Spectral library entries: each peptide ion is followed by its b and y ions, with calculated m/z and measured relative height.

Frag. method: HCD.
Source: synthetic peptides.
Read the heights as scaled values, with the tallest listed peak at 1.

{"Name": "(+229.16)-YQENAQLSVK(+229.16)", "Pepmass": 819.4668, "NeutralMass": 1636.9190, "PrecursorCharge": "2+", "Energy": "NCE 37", "ms2": [[376.276, 1.00, "y1"], [393.234, 0.50, "b1"], [475.344, 0.31, "y2"], [521.292, 0.39, "b2"], [562.376, 0.65, "y3"], [650.335, 0.37, "b3"], [675.460, 0.36, "y4"], [764.378, 0.45, "b4"], [803.519, 0.17, "y5"], [835.415, 0.36, "b5"], [874.556, 0.21, "y6"], [963.473, 0.67, "b6"], [988.599, 0.19, "y7"], [1076.557, 0.29, "b7"], [1117.641, 0.16, "y8"], [1163.589, 0.26, "b8"], [1245.700, 0.19, "y9"], [1262.658, 0.10, "b9"]]}

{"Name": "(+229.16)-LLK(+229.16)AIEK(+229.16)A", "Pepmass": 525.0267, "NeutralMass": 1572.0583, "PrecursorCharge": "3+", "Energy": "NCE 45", "ms2": [[343.254, 1.00, "b1"], [407.302, 0.38, "b3++"], [442.820, 0.39, "b4++"], [447.313, 0.48, "y2"], [456.338, 0.48, "b2"], [499.362, 0.20, "b5++"], [559.371, 0.21, "y6++"], [563.884, 0.23, "b6++"], [576.355, 0.46, "y3"], [615.913, 0.23, "y7++"], [689.440, 0.33, "y4"], [760.477, 0.39, "y5"], [813.596, 0.11, "b3"], [884.633, 0.07, "b4"], [1126.760, 0.04, "b6"]]}

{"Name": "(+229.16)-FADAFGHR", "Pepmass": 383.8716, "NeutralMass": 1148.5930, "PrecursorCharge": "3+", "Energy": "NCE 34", "ms2": [[156.593, 0.13, "y2++"], [175.119, 0.46, "y1"], [185.103, 0.10, "y3++"], [258.638, 0.12, "y4++"], [312.178, 0.14, "y2"], [369.199, 0.97, "y3"], [377.239, 0.32, "b1"], [448.276, 0.28, "b2"], [516.268, 0.24, "y4"], [563.303, 1.00, "b3"], [587.305, 0.04, "y5"], [634.340, 0.21, "b4"], [702.332, 0.01, "y6"]]}

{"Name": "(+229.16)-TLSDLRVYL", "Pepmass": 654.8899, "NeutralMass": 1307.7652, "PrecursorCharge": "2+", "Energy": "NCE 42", "ms2": [[132.102, 0.02, "y1"], [295.165, 0.15, "y2"], [331.218, 0.31, "b1"], [394.234, 0.02, "y3"], [444.302, 0.17, "b2"], [458.277, 0.22, "b6++"], [507.811, 0.02, "b7++"], [531.334, 0.13, "b3"], [550.335, 0.45, "y4"], [589.343, 0.02, "b8++"], [646.361, 1.00, "b4"], [663.419, 0.79, "y5"], [759.445, 0.10, "b5"], [778.446, 0.02, "y6"], [865.478, 0.05, "y7"], [978.562, 0.03, "y8"]]}

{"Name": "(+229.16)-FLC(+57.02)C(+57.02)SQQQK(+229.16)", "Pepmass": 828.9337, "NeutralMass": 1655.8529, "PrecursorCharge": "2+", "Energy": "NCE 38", "ms2": [[376.276, 0.59, "y1"], [377.239, 1.00, "b1"], [490.323, 0.47, "b2"], [504.334, 0.43, "y2"], [632.393, 0.28, "y3"], [650.353, 0.29, "b3"], [760.451, 0.15, "y4"], [810.384, 0.21, "b4"], [847.484, 0.21, "y5"], [897.416, 0.16, "b5"], [1007.514, 0.22, "y6"], [1025.475, 0.23, "b6"], [1153.533, 0.19, "b7"], [1167.545, 0.25, "y7"], [1280.629, 0.20, "y8"], [1281.592, 0.13, "b8"]]}

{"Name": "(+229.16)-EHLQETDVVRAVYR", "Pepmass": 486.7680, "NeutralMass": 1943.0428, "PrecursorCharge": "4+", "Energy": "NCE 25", "ms2": [[248.639, 0.19, "b2++"], [305.182, 0.12, "b3++"], [359.213, 0.06, "b1"], [369.211, 0.38, "b4++"], [431.767, 0.50, "y7++"], [433.732, 0.12, "b5++"], [483.600, 0.25, "y12+++"], [489.280, 0.06, "y8++"], [496.272, 1.00, "b2"], [539.804, 0.31, "y9++"], [541.769, 0.31, "b7++"], [604.325, 1.00, "y10++"], [609.356, 0.19, "b3"], [668.354, 0.94, "y11++"], [724.896, 0.12, "y12++"]]}

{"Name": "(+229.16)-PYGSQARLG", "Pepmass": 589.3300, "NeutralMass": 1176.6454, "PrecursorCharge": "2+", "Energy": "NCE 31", "ms2": [[189.123, 0.15, "y2"], [345.224, 0.03, "y3"], [416.262, 0.07, "y4"], [490.286, 0.18, "b2"], [495.272, 1.00, "b7++"], [544.320, 0.04, "y5"], [547.308, 0.10, "b3"], [551.814, 0.25, "b8++"], [631.352, 0.05, "y6"], [634.340, 0.17, "b4"], [688.374, 0.21, "y7"], [762.398, 0.29, "b5"], [833.435, 0.15, "b6"], [851.437, 0.16, "y8"]]}

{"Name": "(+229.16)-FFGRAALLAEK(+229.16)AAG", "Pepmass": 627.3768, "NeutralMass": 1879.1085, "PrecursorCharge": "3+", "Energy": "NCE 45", "ms2": [[147.076, 0.10, "y2"], [369.218, 0.41, "b4++"], [377.239, 1.00, "b1"], [404.737, 0.10, "b5++"], [440.256, 0.35, "b6++"], [496.798, 0.33, "b7++"], [524.307, 0.60, "b2"], [553.340, 0.32, "b8++"], [575.371, 0.70, "y4"], [581.328, 0.44, "b3"], [588.858, 0.24, "b9++"], [653.379, 0.33, "b10++"], [704.414, 0.35, "y5"], [737.430, 0.10, "b4"], [775.451, 0.78, "y6"], [808.467, 0.11, "b5"], [888.535, 0.35, "y7"], [992.588, 0.21, "b7"], [1001.619, 0.19, "y8"], [1105.672, 0.14, "b8"], [1305.752, 0.17, "b10"]]}

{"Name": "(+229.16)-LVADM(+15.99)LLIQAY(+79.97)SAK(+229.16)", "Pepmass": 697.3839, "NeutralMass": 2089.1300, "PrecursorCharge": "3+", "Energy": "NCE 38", "ms2": [[343.254, 0.13, "b1"], [376.276, 0.93, "y1"], [424.709, 0.12, "y5++"], [442.323, 0.27, "b2"], [447.313, 0.53, "y2"], [488.739, 0.08, "y6++"], [513.360, 0.13, "b3"], [534.345, 0.79, "y3"], [628.387, 0.70, "b4"], [775.422, 1.00, "b5"], [777.375, 0.61, "y4"], [848.412, 0.62, "y5"], [888.506, 0.90, "b6"], [1001.590, 0.44, "b7"], [1089.554, 0.12, "y7"], [1114.674, 0.14, "b8"]]}

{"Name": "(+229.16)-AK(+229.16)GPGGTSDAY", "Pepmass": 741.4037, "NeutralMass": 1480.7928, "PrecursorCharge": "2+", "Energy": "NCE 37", "ms2": [[182.081, 0.06, "y1"], [253.118, 0.03, "y2"], [301.207, 0.04, "b1"], [435.284, 0.03, "b5++"], [463.795, 0.08, "b6++"], [514.319, 0.07, "b7++"], [557.835, 0.06, "b8++"], [615.348, 1.00, "b9++"], [650.867, 0.11, "b10++"], [658.465, 0.05, "b2"], [715.487, 0.05, "b3"], [767.321, 0.02, "y8"], [824.342, 0.03, "y9"], [869.561, 0.02, "b5"], [926.582, 0.03, "b6"], [1181.600, 0.04, "y10"], [1229.689, 0.03, "b9"]]}